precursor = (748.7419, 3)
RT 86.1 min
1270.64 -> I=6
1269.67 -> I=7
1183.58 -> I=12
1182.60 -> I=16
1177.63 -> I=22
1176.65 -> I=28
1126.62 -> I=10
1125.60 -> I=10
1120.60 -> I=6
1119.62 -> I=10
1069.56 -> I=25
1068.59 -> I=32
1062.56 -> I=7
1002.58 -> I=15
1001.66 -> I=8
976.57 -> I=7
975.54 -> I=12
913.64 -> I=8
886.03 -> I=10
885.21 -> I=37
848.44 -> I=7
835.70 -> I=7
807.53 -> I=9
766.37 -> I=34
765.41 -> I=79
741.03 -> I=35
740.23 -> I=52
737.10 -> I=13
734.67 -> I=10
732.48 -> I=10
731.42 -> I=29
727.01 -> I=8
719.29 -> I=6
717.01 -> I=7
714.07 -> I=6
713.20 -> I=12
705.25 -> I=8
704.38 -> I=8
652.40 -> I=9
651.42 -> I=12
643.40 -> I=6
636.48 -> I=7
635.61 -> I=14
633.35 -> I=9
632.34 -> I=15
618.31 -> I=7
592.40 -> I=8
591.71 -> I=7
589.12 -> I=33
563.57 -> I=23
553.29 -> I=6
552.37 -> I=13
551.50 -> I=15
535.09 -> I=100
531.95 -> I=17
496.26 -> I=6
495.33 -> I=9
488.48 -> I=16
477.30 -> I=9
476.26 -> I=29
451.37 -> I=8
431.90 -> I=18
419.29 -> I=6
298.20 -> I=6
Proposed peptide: (tmtpro)-AQGGFPLSGGPPLEGVGPFR, 90%
Elemental formula: C97[13C]7H159N25[15N]2O28; Monoisotopic mass: 2243.2023 Da; Matched intensity: 70%; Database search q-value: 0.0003; Order taken from the database: A1-G4, P11-E14, P18-R20
Fragment annotation: 535.09 = y10 2+; 765.41 = b5; 740.23 = y15 2+; 885.21 = b16 2+; 766.37 = b5 M+1; 589.12 = b10 2+; 1068.59 = y10; 731.42 = y15-H2O 2+; 476.26 = y4; 1176.65 = b10; 1069.56 = y10 M+1; 563.57 = y11 2+; 1177.63 = b10 M+1; 431.90 = b6 2+; 531.95 = b8 2+; 1182.60 = y12; 632.34 = y6; 635.61 = y13 2+; 975.54 = b7; 1183.58 = y12 M+1; 1125.60 = y11; 1119.62 = b9; 477.30 = y4 M+1; 913.64 = b17 2+; 1062.56 = b8; 591.71 = y12 2+; 835.70 = b15 2+; 976.57 = b7 M+1; 1269.67 = y13; 618.31 = b4; 419.29 = y3; 1120.60 = b9 M+1; 1270.64 = y13 M+1

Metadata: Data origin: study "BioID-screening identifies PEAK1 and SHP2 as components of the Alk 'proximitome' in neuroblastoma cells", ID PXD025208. Organism(s): Homo sapiens. Experimental condition: strain: neuroblastoma cell line expressing inducible ALK-BirA*; material: cells; extract: streptavidin pull-down of biotinylated proteins. Proteins were proteolysed with trypsin. Mass spectrometer Orbitrap Fusion Lumos, fragmentation CID. Fragment masses are of low resolution, good to about 0.5 m/z.